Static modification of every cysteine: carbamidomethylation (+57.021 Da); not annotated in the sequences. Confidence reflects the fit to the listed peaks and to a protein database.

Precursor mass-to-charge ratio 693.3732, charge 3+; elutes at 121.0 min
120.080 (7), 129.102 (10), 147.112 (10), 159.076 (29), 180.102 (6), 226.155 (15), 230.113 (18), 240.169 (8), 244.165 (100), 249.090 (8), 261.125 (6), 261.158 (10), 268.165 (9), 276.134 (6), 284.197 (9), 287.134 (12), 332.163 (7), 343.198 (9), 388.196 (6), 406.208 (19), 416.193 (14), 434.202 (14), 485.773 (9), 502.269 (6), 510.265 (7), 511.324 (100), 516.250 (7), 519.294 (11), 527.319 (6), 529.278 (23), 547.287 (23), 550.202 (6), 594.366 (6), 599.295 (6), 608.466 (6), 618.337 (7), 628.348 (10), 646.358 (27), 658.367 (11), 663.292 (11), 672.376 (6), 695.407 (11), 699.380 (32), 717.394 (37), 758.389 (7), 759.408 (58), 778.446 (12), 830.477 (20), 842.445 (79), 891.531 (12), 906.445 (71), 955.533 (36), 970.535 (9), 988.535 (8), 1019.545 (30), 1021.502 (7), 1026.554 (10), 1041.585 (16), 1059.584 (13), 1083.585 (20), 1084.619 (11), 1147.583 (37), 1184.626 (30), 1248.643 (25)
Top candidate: TGAGFIVALTGAIM[+15.9949]TM[+15.9949]PGLPK
Estimated confidence: 99%
Elemental formula: C93H156N22O27S2
Calculated mass: 2077.0952 Da
Error: +1.2 ppm
Matched intensity: 87%
Backbone bonds with an ion: 17 of 20
Source protein: Formate--tetrahydrofolate ligase (fhs, Q99TD2)
Protein positions: 516-536
Precursor neutral mass: 2077.098 Da
Explained peaks:
244.165 y2
511.324 y5
842.445 y8-CH4SO
906.445 y8
759.408 y7
1147.583 y11
717.394 b8
955.533 y9-CH4SO
699.380 b8-H2O
1184.626 y12-CH4SO
1019.545 y9
159.076 b2
646.358 b7
1248.643 y12
547.287 b6
529.278 b6-H2O
1083.585 y11-CH4SO
830.477 b9
406.208 a5
230.113 b3
1041.585 b12-H2O
226.155 y2-H2O
416.193 b5-H2O
434.202 b5
1059.584 b12
287.134 b4
695.407 y7-CH4SO
519.294 a6
658.367 y6
261.158 internal-FI
147.112 y1
628.348 b7-H2O
129.102 y1-H2O
268.165 internal-PGL
970.535 b11-H2O
343.198 internal-ALTG
284.197 internal-IVA
249.090 internal-M[+15.9949]T
988.535 b11
120.080 immonium F
332.163 internal-AIM[+15.9949]
510.265 y9^2
261.125 internal-IM[+15.9949]
276.134 internal-AGF

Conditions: Sample origin: Staphylococcus aureus. Proteolysis: trypsin. The peptides were measured on Orbitrap Fusion Lumos.